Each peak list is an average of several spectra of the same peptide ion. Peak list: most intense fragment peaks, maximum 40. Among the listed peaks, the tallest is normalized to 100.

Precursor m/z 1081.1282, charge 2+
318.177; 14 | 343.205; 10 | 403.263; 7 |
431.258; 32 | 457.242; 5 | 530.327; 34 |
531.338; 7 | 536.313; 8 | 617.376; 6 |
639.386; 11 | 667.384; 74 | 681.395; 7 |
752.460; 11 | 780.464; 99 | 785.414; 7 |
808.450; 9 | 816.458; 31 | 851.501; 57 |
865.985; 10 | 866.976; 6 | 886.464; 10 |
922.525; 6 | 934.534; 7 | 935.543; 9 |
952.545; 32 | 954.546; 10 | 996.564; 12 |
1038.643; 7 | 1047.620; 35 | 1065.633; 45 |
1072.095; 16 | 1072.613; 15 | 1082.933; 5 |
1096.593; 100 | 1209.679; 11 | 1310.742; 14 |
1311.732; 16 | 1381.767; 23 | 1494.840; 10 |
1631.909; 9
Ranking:
1. AVFLVHLATIPITGTGINPAR	0.99
Modified residues: none
Explained intensity: 87%
Stretches of unproven order: A1-F3, P11-I12, G14-I17, P19-R21
Fragment ions: y3 343.205, y4 457.242, y8 785.414, y9 886.464, y11 1096.593, y12 1209.679, y14 1381.767, y15 1494.840, y16 1631.909, y16++ 816.458, y17++ 865.985, y18++ 922.525, b3 318.177, b4 431.258, b5 530.327, b6 667.384, b7 780.464, b8 851.501, b9 952.545, b10 1065.633, b9-H2O 934.534, b10-H2O 1047.620, a4 403.263, a6 639.386, a7 752.460, precursor-H2O++ 1072.095, precursor-NH3++ 1072.613, b5 13C 531.338

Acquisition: The sample derives from Zea mays. Fragmentation: CID.